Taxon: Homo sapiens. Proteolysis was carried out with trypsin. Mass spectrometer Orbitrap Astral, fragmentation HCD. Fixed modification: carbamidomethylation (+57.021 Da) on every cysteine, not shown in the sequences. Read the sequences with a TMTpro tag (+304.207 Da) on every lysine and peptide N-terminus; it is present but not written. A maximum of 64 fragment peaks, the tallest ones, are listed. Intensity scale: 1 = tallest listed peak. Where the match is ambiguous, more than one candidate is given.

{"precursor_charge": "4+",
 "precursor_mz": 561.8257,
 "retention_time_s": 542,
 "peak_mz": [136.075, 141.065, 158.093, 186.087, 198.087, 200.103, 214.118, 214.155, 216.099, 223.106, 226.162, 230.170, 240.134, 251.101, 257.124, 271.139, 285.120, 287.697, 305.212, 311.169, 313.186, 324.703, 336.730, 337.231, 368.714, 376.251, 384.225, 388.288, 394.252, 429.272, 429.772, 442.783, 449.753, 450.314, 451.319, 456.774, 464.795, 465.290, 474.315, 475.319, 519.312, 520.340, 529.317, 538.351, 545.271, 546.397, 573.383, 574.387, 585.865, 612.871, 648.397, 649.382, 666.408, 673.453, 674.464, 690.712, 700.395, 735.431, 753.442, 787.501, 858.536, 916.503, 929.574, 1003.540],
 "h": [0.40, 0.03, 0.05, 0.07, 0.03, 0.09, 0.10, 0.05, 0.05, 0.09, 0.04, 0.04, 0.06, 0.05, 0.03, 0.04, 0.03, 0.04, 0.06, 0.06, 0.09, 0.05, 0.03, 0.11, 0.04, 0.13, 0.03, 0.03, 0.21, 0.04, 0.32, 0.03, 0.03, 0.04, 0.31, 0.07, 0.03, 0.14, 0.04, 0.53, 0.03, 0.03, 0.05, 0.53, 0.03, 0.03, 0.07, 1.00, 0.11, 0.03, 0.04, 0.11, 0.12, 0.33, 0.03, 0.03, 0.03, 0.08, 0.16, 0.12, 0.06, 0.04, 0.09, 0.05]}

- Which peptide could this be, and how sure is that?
  - AVVVNAAQLASYSQSK (0.99)

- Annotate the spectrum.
  574.387 is b3 | 538.351 is y2 | 475.319 is b2 | 136.075 is immonium Y | 673.453 is b4 | 451.319 is y1 | 753.442 is y4 | 376.251 is b1 | 787.501 is b5 | 666.408 is y3 | 649.382 is y3-NH3 | 214.118 is int(VN) | 200.103 is int(AQ) | 313.186 is int(VVN) | 223.106 is int(SY-CO) | 929.574 is b7 | 735.431 is y4-H2O | 186.087 is int(NA) | 305.212 is cleaved tag | 858.536 is b6 | 158.093 is int(NA-CO) | 324.703 is y3-H2O^2+ | 1003.540 is y6 | 216.099 is int(SQ) | 251.101 is int(SY) | 368.714 is y4-NH3^2+ | 648.397 is y3-H2O | 916.503 is y5 | 226.162 is y1^2+ | 271.139 is int(AAQ) | 257.124 is int(NAA) | 520.340 is y2-H2O | 384.225 is int(VVNA) | 449.753 is y5-H2O^2+ | 198.087 is int(SQ-H2O) | 546.397 is a3

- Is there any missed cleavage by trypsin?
  None present.

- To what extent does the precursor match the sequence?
  The m/z calculates to 561.8265, so the error is -1.5 ppm.

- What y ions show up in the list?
  y1, y2, y3, y4, y5 and y6.

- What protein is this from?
  Mitochondrial 2-oxoglutarate/malate carrier protein (SLC25A11, Q02978), residues 191 to 206.